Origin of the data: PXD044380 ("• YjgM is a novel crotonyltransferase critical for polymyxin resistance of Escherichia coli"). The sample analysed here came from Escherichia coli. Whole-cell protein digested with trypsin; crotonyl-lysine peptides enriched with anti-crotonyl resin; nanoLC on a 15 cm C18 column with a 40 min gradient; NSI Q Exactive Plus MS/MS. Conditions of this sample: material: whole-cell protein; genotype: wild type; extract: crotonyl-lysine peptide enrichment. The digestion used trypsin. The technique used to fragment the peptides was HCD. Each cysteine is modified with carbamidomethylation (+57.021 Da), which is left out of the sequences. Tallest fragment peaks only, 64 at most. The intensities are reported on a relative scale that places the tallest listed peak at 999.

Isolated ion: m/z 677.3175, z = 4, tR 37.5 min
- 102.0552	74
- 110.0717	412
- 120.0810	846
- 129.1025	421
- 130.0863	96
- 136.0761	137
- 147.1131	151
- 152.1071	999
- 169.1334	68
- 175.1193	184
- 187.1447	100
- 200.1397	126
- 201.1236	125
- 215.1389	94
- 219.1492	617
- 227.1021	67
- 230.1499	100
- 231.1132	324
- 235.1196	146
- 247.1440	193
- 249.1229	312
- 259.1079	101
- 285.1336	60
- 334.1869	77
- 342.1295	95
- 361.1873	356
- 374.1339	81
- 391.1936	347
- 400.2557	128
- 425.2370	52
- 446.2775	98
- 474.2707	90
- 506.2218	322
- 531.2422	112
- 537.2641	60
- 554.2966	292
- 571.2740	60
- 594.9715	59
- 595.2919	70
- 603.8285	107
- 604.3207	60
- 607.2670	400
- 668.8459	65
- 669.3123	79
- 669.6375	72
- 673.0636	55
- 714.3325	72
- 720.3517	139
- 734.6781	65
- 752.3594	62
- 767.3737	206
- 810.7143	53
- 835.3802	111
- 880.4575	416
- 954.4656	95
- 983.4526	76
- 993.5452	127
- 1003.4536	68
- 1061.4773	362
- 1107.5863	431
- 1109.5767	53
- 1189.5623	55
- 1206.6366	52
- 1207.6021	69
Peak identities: 175.1193 y1; 391.1936 y3; 506.2218 y4; 607.2670 y5; 720.3517 y6; 835.3802 y7; 1061.4773 y9; 531.2422 y9^2; 1189.5623 y10; 595.2919 y10^2; 714.3325 y12^2; 1003.4536 y16^2; 669.3123 y16^3; 734.6781 y17^3; 810.7143 y19^3; 259.1079 b2-H2O; 374.1339 b3-H2O; 983.4526 b7-H2O; 102.0552 a1; 249.1229 a2; 673.0636 precursor-NH3^4; 342.1295 int PED; 425.2370 int DLK[Crotonyl]; 110.0717 H immonium; 120.0810 F immonium; 136.0761 Y immonium
Shortlist:
* EFDLK[Crotonyl]HYMFHTKPEDLTDSER: 95%
PTMs: crotonylation on K5 | Molecular formula: C121H176N30O39S | Precursor error: -0.8 ppm | Matched intensity: 41% | Bond coverage: 12 of 20 | Source protein: S-adenosylmethionine decarboxylase proenzyme (speD, P0A7F7) | Position in protein: 221-241 | Organism: Escherichia coli | Precursor neutral mass: 2705.241 Da | Stretches of unproven order: E1-F2, D3-L4, H6-F9, H10-T11, P13-E14, S19-E20